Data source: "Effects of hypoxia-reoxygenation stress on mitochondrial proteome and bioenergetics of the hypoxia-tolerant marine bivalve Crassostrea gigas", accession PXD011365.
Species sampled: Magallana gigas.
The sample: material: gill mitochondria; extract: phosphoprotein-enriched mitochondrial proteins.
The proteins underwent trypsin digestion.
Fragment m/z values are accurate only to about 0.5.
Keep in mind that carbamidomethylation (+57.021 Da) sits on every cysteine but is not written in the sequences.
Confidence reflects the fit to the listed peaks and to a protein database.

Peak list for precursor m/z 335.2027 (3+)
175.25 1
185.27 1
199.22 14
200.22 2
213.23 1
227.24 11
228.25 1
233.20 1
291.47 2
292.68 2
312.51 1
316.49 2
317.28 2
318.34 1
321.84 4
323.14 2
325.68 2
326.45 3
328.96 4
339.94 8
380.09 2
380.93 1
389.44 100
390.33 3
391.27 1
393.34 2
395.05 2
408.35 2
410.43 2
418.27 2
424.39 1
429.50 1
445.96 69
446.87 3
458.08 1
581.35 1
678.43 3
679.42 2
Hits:
#1 ILVPYKDR: 0.99
Mods: none | Molecular formula: C47H78N12O12 | Precursor error: +0.1 ppm | Intensity explained: 80% | Cleavages seen: 3 of 7 | Protein's organism: Magallana gigas | Precursor neutral mass: 1002.586 Da
Peak labels: y6^2+ at 389.44, y7^2+ at 445.96, a2 at 199.22, b2 at 227.24, y5^2+ at 339.94, b3 at 326.45, y5 at 678.43, y5 13C at 679.42